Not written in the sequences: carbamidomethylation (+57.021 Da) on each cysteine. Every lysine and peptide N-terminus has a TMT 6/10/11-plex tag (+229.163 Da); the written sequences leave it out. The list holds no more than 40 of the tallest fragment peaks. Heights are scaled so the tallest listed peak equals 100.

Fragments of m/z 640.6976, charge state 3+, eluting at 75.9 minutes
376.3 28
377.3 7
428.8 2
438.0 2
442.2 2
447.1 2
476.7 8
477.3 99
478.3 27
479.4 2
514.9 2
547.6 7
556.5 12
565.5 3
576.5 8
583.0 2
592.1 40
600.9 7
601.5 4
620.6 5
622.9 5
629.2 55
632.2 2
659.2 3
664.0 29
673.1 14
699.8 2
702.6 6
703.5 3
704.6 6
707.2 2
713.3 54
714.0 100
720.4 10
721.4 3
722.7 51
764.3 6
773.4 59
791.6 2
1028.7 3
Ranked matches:
* LVQQN(deam)GGTTAGSVTK [60%]
* LVQ(deam)QNGGTTAGSVTK [15%]
* LVQQ(deam)NGGTTAGSVTK [15%]
Fragment matches (best match): 376.3 [y1], 377.3 [y1 iso1], 442.2 [b2], 447.1 [y7^2+], 477.3 [y2], 478.3 [y2 iso1], 514.9 [b8^2+], 556.5 [b9-18^2+], 565.5 [b9^2+], 576.5 [y3], 592.1 [b10-18^2+], 600.9 [b10^2+], 629.2 [b11^2+], 664.0 [b12-18^2+], 673.1 [b12^2+], 713.3 [b13-18^2+], 720.4 [y5], 721.4 [y5 iso1], 722.7 [b13^2+], 773.4 [b14^2+], 791.6 [y6], 1028.7 [b8]

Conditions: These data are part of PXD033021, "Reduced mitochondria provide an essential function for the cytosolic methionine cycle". Source species: Paratrimastix pyriformis. Recorded for this sample: material: cells; tmt channels: differential centrifugation subcellular fractions (LOPIT). The protease here was trypsin. Spectra from Orbitrap Fusion, fragmentation method CID. The fragment scans are low resolution (about ±0.5 m/z).